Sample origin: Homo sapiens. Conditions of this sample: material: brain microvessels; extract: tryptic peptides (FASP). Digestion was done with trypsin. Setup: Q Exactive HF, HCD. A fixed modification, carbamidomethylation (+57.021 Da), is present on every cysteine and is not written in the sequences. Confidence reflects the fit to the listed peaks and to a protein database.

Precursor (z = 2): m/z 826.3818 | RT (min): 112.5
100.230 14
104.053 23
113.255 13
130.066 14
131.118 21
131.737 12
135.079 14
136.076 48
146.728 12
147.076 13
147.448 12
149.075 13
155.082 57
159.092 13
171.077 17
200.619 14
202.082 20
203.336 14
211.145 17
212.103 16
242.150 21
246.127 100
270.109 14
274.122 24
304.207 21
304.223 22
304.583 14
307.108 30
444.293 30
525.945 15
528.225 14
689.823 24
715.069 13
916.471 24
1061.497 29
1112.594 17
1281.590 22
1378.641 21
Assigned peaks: 444.293 y4, 1061.497 y10, 1281.590 y12 +GY, 1378.641 y13 +P, 689.823 y13++, 274.122 b2 +CL, 246.127 a2, 136.076 imm. Y
Putative peptide: CLPGYGGDLCDVGLR 80%